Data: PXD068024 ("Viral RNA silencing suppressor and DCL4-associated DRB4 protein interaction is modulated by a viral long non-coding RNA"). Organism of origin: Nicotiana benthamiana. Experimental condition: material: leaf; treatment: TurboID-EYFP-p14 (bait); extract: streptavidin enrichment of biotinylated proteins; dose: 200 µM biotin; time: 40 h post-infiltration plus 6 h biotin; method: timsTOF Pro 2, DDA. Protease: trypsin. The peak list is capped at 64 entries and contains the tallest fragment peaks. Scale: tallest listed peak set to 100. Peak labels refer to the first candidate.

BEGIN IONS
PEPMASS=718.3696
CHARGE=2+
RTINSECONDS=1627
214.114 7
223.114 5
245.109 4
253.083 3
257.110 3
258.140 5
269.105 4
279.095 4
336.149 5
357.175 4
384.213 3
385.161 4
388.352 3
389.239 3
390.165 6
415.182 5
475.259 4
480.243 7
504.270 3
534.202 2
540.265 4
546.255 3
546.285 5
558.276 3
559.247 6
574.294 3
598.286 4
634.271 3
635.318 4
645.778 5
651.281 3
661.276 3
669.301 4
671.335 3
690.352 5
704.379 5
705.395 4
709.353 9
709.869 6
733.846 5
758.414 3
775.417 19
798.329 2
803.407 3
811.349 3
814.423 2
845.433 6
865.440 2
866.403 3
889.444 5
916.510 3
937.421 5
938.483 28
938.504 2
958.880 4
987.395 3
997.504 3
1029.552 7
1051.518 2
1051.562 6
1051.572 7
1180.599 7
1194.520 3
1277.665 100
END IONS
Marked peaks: 258.140 = y2-H2O, 389.239 = y3, 480.243 = b5-H2O, 504.270 = y4, 704.379 = y6, 709.353 = parent-H2O++, 775.417 = y7, 938.483 = y8, 1051.562 = y9, 1180.599 = y10, 1277.665 = y11
Plausible peptides:
  GTPEIYATVDLEK (prob. 99%)
Modified residues: none | Formula: C64H102N14O23 | Precursor error: +0.3 ppm | Backbone bonds with an ion: 8 of 12